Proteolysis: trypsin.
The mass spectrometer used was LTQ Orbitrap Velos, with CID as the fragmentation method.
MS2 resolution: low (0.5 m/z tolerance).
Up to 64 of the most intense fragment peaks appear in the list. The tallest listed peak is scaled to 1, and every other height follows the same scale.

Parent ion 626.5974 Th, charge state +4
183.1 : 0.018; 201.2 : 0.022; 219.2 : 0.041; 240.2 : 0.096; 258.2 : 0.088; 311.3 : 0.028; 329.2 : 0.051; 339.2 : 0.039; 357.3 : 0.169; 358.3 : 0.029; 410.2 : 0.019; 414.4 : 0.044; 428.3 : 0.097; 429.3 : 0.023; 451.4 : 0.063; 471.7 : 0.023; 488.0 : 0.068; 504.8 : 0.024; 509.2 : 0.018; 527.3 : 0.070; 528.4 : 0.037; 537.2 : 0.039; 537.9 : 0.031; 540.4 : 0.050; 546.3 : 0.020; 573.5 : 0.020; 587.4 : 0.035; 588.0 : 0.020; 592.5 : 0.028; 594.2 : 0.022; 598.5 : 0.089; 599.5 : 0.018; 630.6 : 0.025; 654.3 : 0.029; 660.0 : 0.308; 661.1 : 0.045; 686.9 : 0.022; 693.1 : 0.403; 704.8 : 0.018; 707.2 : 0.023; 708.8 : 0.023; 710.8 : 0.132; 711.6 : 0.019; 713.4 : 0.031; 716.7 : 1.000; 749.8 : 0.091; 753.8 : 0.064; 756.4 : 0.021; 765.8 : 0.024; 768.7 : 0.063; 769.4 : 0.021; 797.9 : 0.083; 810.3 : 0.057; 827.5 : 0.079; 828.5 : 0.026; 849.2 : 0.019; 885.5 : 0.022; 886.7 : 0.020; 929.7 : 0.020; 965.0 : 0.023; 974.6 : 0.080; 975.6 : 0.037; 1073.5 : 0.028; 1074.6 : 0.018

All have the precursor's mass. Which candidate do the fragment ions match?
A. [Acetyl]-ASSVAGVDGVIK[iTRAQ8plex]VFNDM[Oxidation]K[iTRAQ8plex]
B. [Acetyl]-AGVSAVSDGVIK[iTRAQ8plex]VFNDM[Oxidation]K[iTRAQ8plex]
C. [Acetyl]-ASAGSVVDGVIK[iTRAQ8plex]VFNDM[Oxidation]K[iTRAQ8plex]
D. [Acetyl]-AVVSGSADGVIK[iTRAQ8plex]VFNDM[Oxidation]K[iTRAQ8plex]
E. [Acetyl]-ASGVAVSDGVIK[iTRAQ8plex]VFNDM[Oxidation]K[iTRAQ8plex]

E
b and y ions that find a matching peak: 21 for A, 25 for B, 22 for C, 20 for D and 28 for E.

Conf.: 0.99
Assignments: 201.2 b2+, 240.2 b3-H2O+, 258.2 b3+, 329.2 a4+, 357.3 b4+ or y3++, 428.3 b5+, 429.3 b5+ iso1, 451.4 y1+, 527.3 b6+, 598.5 y2+, 599.5 y2+ iso1, 660.0 y12+++, 693.1 y13+++, 710.8 y14-H2O+++ or y14-NH3+++, 713.4 y3+, 716.7 y14+++, 749.8 y15+++, 797.9 y17+++, 827.5 y4+, 828.5 y4+ iso1, 885.5 b10+, 974.6 y5+, 975.6 y5+ iso1